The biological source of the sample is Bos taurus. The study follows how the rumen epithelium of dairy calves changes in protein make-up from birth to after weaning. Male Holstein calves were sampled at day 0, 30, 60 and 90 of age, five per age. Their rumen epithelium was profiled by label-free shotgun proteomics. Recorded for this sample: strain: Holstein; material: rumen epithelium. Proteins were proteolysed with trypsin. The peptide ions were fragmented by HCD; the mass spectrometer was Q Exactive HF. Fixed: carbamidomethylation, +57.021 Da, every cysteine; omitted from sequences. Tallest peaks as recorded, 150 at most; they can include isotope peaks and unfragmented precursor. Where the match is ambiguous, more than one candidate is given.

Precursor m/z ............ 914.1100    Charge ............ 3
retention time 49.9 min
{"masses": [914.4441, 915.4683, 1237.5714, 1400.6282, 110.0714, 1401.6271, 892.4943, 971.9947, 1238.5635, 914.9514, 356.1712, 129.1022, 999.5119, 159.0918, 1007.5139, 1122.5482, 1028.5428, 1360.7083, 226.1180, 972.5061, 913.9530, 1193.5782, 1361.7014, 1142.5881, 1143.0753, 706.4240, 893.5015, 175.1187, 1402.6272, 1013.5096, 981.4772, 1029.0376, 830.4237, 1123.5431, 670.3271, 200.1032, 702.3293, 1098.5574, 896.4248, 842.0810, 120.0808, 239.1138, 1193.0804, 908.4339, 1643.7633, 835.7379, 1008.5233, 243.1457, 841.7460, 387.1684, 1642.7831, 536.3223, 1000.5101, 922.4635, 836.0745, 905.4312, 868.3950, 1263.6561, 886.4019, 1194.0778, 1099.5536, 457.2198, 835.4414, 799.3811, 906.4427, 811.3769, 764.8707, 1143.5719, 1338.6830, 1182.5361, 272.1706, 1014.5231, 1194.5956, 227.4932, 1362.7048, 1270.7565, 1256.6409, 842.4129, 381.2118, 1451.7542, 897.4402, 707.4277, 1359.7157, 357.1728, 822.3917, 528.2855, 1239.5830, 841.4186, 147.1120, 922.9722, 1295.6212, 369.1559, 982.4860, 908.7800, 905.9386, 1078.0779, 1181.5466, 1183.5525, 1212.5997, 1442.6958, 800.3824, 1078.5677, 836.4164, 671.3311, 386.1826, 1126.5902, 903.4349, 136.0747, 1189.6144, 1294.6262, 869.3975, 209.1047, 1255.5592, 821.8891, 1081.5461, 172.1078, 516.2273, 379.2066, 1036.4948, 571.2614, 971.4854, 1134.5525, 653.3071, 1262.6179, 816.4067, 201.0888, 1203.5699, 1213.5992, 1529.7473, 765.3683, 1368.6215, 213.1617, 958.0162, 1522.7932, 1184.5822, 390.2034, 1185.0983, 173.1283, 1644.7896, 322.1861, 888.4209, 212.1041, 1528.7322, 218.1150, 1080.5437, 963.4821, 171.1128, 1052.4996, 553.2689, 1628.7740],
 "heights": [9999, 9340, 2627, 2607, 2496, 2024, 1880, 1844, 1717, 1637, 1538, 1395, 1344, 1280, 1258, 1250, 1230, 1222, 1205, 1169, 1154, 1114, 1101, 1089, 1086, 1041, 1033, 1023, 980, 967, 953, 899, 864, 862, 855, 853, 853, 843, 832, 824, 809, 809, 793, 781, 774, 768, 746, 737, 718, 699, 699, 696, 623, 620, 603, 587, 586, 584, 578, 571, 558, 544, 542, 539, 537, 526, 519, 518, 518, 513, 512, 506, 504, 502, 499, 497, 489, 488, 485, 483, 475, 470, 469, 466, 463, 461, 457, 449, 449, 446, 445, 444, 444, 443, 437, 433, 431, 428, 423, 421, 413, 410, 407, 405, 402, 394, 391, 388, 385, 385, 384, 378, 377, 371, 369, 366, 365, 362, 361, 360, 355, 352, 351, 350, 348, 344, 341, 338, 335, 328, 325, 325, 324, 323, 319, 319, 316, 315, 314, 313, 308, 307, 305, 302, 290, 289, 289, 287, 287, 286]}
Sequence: FAHTNVESLVNKYDDDGEGITLFR
Confidence in the match: firm, 99%
Calculated monoisotopic mass: 2739.3140 Da; Precursor error: -2.1 ppm; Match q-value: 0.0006; From protein: Protein disulfide-isomerase A3 (PDIA3, P38657); Protein positions: 184-207; Protein's organism: Bos taurus; Residues the ladder does not order: F1-H3, L9-V10, G17-E18, G19-I20, T21-L22
What each peak is: 110.0714 (imm(H)), 120.0808 (imm(F)), 136.0747 (imm(Y)), 171.1128 (int. GI), 175.1187 (y1), 209.1047 (int. AH), 213.1617 (int. LV), 239.1138 (int. HT), 243.1457 (int. NK), 322.1861 (y2), 356.1712 (b3), 357.1728 (b3 M+1), 457.2198 (b4), 536.3223 (y4), 553.2689 (y10-NH3++), 571.2614 (b5), 653.3071 (b6-NH3), 670.3271 (b6), 671.3311 (b6 M+1), 706.4240 (y6), 707.4277 (y6 M+1), 764.8707 (y13++), 765.3683 (y13++ M+1), 799.3811 (b7), 800.3824 (b7 M+1), 821.8891 (y14++), 822.3917 (y14++ M+1), 868.3950 (b8-H2O), 869.3975 (b8-H2O M+1), 886.4019 (b8), 892.4943 (y8), 893.5015 (y8 M+1), 908.4339 (prec-NH3+++), 971.4854 (y17++), 981.4772 (b9-H2O), 982.4860 (b9-H2O M+1), 1007.5139 (y9), 1008.5233 (y9 M+1), 1080.5437 (b10-H2O), 1081.5461 (b10-NH3), 1098.5574 (b10), 1099.5536 (b10 M+1), 1122.5482 (y10), 1123.5431 (y10 M+1), 1184.5822 (y21-NH3++), 1193.0804 (y21++), 1193.5782 (y21++ M+1), 1194.0778 (y21++ M+2), 1212.5997 (b11), 1213.5992 (b11 M+1), 1237.5714 (y11), 1400.6282 (y12), 1401.6271 (y12 M+1), 1402.6272 (y12 M+2), 1528.7322 (y13), 1529.7473 (y13 M+1), 1642.7831 (y14)